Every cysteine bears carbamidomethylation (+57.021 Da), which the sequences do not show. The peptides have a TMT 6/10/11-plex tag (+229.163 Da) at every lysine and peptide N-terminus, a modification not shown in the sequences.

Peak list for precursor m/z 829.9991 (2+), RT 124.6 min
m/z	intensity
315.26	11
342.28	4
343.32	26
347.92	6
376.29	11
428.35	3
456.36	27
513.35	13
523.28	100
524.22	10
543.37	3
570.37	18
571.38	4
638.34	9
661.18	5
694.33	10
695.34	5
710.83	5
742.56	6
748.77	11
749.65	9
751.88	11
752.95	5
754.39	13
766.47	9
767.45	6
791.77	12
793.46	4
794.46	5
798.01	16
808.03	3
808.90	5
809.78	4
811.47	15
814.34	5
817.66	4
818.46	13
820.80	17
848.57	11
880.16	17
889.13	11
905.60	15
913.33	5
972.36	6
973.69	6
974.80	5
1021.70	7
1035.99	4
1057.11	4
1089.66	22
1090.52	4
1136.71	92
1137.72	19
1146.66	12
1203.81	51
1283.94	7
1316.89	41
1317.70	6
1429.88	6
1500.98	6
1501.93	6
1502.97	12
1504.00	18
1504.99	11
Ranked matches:
- IIGGPSGPLDFK: 99%
Chemical formula: C72[13C]8H129N15[15N]2O20
Calculated monoisotopic mass: 1657.9809 Da
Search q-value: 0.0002
Source protein: Adaptor protein complex 4 (AP-4) (PAPYR_6594, A0ABQ8UIN5)
Protein positions: 586-597
Species: Paratrimastix pyriformis
Ions assigned:
- a1, 315.26
- b1, 343.32
- y1, 376.29
- a2, 428.35
- b2, 456.36
- b3, 513.35
- y2, 523.28
- y2 13C, 524.22
- b4, 570.37
- b4 13C, 571.38
- y3, 638.34
- b6, 754.39
- b7-H2O, 793.46
- b7-NH3, 794.46
- b7, 811.47
- precursor-H2O^2, 820.80
- y5, 848.57
- y6, 905.60
- b9, 1021.70
- y8, 1089.66
- y8 13C, 1090.52
- b10, 1136.71
- b10 13C, 1137.72
- y9, 1146.66
- y10, 1203.81
- b11, 1283.94
- y11, 1316.89
- y11 13C, 1317.70

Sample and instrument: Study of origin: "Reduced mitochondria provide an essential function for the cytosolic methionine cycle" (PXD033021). Sampled organism(s): Paratrimastix pyriformis. Experimental condition: material: cells; tmt channels: differential centrifugation subcellular fractions (LOPIT). The enzyme used for digestion was trypsin. The mass spectrometer used was Orbitrap Fusion, with CID as the fragmentation method. Fragment masses are of low resolution, good to about 0.5 m/z.